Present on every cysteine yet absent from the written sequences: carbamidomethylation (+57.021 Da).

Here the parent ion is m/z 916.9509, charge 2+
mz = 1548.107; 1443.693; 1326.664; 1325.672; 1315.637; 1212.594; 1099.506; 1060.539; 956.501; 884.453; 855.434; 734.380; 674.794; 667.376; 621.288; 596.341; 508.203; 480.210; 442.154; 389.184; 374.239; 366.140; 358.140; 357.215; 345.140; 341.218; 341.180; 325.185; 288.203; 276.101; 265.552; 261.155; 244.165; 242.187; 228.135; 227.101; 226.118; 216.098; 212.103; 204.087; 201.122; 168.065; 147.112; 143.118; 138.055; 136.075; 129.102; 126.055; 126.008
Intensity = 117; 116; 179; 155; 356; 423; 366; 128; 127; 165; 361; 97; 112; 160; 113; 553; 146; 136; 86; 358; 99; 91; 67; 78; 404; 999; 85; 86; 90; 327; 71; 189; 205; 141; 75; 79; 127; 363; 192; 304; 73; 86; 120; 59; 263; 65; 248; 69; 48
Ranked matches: {"SQEYLLDEGMAPGTPPK": "99%"}
PTMs: none | Formula: C80H125N19O28S | Precursor mass error: +11.5 ppm | Backbone bonds with an ion: 11 of 16 | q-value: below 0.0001 | From protein: Caskin-1 (Caskin1, Q6P9K8) | Residues: 728-744 | Taxon: Mus musculus | Residues the ladder does not order: S1-Q2, D7-E8, G9-M10, P12-T14
Labelled peaks: {"341.218": "y(3)", "596.341": "y(6)", "1212.594": "y(12)", "345.140": "b(3)", "1099.506": "y(11)", "216.098": "b(2)", "855.434": "y(9)", "129.102": "y(1)-18", "244.165": "y(2)", "1326.664": "y(13) M+1", "667.376": "y(7)", "1325.672": "y(13)", "508.203": "b(4)", "480.210": "a(4)", "226.118": "APG internal", "147.112": "y(1)", "621.288": "b(5)", "734.380": "b(6)", "136.075": "Imm-Y"}

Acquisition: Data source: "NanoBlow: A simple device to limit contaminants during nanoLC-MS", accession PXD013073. The material is from Mus musculus. Sample details: material: brain tryptic digest; dose: 100 ng peptide injected. Cleavage enzyme: trypsin. Instrument: Q Exactive; fragmentation: HCD.